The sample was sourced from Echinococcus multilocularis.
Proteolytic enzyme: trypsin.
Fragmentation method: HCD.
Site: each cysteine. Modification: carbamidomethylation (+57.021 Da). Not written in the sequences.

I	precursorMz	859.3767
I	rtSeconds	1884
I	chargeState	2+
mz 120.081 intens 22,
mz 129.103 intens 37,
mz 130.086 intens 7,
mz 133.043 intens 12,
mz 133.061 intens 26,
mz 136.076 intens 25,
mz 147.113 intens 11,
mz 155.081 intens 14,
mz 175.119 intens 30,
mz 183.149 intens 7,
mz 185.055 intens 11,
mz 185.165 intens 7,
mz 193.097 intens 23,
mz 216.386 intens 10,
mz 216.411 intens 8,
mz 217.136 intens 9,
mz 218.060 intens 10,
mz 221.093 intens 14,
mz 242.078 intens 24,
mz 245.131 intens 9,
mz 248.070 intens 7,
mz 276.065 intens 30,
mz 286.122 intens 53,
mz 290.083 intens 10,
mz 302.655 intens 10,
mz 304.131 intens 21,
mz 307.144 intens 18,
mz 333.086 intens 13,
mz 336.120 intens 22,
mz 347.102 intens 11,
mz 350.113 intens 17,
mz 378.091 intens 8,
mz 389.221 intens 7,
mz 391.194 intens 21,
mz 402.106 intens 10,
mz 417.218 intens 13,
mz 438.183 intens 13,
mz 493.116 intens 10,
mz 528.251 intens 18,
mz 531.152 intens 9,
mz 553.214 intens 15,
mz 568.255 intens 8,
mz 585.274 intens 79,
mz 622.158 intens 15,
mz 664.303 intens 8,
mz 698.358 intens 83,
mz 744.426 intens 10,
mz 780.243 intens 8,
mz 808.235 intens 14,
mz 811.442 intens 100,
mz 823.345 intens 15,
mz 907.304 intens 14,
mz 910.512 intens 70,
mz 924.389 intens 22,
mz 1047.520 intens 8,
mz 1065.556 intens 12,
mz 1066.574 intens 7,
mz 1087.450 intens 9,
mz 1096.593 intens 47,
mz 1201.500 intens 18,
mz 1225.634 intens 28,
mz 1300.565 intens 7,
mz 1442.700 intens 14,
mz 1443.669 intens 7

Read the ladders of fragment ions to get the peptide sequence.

Precursor neutral mass is 1716.739 Da (m/z 859.3767, charge state 2+).

y ions, from the C-terminus, starting at water plus a proton (19.018):
y1 175.119: +156.101 = R
y3 391.194: +216.075 = tentatively D + T, or E + S, order unknown
y4 528.251: +137.057 = H
y5 585.274: +57.023 = G
y6 698.358: +113.084 = L/I
y7 811.442: +113.084 = L/I
y8 910.512: +99.070 = V
y9 1096.593: +186.081 = W
y10 1225.634: +129.041 = E
Taking the last y ion from MH+ leaves 492.11 = a gap, not read here

With a proton (1.007) as the starting point, the b ladder from the N-terminus reads:
b2 276.065: +275.058 = tentatively C(+57.02) + D, order unknown
b3 333.086: +57.021 = G
b4 493.116: +160.030 = C(+57.02)
b5 622.158: +129.042 = E
b6 808.235: +186.077 = W
b7 907.304: +99.069 = V

These steps get as far as <gap 275.058>GCEWVLLGH<gap 216.075>R, leaving the gaps open. Mass does not tell L from I, so L stands for either.

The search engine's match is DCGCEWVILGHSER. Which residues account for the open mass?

Gap 275.058 -> DC(+57.02) (275.058)
Gap 216.075 -> SE (216.075)
The whole peptide comes to 1716.735 Da, against 1716.739 measured.

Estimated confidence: 99%
Fragment assignments: 133.043 -> Imm-C(cam); 175.119 -> y1; 218.060 -> int. CG; 248.070 -> a2; 276.065 -> b2; 290.083 -> int. CE; 333.086 -> b3; 347.102 -> int. GCE; 378.091 -> int. CGC; 391.194 -> y3; 493.116 -> b4; 528.251 -> y4; 585.274 -> y5; 622.158 -> b5; 698.358 -> y6; 780.243 -> a6; 808.235 -> b6; 811.442 -> y7; 907.304 -> b7; 910.512 -> y8; 1096.593 -> y9; 1225.634 -> y10